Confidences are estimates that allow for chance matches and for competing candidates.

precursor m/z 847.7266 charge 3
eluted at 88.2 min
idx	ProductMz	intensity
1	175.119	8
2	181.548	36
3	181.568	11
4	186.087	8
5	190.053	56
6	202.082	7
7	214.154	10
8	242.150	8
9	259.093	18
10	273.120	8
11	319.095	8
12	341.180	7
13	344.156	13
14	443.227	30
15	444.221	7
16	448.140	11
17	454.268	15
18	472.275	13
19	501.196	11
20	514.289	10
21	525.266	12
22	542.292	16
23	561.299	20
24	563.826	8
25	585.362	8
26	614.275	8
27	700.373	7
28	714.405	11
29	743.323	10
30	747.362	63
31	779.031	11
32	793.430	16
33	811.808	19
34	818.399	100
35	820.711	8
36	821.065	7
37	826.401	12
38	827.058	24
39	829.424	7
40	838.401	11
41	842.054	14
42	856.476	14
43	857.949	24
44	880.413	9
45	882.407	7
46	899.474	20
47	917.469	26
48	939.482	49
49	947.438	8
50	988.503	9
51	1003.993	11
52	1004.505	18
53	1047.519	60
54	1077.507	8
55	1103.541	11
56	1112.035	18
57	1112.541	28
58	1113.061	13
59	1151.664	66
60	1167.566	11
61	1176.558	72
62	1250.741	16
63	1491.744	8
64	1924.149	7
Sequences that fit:
  [Acetyl]-M[Oxidation]EESEYESVLC[Carbamidomethyl]VKPEVHVYR (confident)
Monoisotopic mass: 2540.1563 Da | Precursor mass error: +0.6 ppm | Matched intensity: 38% | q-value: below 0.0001 | Protein match: Adaptin ear-binding coat-associated protein 2 (Necap2, Q9D1J1) | Position in protein: 1-20 | Measured neutral mass: 2540.158 Da
Ion assignments:
mz,ion
175.119,y1
899.474,y7
514.289,y8(2+)
563.826,y9(2+)
700.373,y11(2+)
793.430,y13(2+)
857.949,y14(2+)
939.482,y15(2+)
1003.993,y16(2+)
1047.519,y17(2+)
1112.035,y18(2+)
1176.558,y19(2+)
190.053,b1
319.095,b2
448.140,b3
1103.541,y18-NH3(2+)
1167.566,y19-H2O(2+)
842.054,prec-NH3(3+)
454.268,internal VKPE
1112.541,y18(2+)+i

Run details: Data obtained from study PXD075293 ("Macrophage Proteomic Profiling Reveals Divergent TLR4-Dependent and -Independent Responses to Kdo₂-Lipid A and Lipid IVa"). The sample under study is from Mus musculus. The sample: strain: immortalized bone-marrow-derived macrophages (iBMDM); material: cells; genotype: wild type; treatment: Pam3CSK4 priming then transfected Kdo2-lipid A (double stimulation); time: 6 h priming then 24 h transfection. The enzyme used for digestion was trypsin. Spectra from LTQ Orbitrap Elite, fragmentation method HCD.